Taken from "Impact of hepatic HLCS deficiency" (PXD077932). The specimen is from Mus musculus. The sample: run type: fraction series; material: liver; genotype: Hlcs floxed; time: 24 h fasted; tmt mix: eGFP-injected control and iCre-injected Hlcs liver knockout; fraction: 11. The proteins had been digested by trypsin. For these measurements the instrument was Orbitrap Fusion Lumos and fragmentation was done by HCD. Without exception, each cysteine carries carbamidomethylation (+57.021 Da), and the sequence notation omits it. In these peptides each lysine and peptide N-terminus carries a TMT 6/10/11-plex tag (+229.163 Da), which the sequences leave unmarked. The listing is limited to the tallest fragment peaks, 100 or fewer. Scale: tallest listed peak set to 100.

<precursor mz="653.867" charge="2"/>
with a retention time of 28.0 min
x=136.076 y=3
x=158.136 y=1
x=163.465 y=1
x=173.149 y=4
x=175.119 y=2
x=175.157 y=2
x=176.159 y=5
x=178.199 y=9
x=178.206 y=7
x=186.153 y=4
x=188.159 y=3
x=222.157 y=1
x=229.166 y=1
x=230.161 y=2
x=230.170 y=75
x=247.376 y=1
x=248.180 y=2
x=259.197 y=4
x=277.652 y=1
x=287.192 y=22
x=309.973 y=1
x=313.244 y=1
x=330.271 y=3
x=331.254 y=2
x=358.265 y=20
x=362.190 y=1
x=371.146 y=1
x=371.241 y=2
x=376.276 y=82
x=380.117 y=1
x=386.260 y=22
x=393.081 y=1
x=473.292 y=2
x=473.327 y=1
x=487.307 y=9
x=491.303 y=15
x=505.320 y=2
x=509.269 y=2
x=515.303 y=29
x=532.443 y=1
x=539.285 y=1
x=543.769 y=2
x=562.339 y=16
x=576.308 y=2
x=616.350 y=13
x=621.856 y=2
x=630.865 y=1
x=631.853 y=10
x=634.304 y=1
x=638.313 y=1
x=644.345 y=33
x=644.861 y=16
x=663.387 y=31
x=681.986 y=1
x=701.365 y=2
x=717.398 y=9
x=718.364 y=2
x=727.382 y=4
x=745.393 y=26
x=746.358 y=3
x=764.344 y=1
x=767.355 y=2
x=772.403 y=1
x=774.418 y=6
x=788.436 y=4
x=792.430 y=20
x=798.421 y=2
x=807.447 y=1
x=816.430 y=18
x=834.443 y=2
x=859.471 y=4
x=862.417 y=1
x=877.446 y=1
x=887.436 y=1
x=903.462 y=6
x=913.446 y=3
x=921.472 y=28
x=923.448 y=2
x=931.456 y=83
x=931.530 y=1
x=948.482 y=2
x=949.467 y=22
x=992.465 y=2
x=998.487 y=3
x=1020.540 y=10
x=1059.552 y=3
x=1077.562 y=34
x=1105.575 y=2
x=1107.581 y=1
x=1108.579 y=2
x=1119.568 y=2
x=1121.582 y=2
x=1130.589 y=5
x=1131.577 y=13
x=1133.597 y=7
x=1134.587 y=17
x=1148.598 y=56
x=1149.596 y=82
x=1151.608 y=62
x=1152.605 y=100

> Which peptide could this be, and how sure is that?
GVEETADK [0.99]

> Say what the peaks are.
{"cleaved tag": 230.170, "a_1": 259.197, "b_1": 287.192, "a_2": 358.265, "y_1": 376.276, "b_2": 386.260, "y_2-18": 473.292, "a_3": 487.307, "y_2": 491.303, "b_3": 515.303, "y_3": 562.339, "a_4": 616.350, "b_4": 644.345, "p-18^2": 644.861, "y_4": 663.387, "a_5": 717.398, "b_5-18": 727.382, "b_5": 745.393, "y_5-18": 774.418, "a_6": 788.436, "y_5": 792.430, "b_6-18": 798.421, "b_6": 816.430, "y_6-18": 903.462, "b_7-18": 913.446, "y_6": 921.472, "b_7": 931.456, "y_7": 1020.540}

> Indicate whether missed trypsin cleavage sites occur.
The peptide contains none.

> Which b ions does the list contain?
b1, b2, b3, b4, b5, b6 and b7.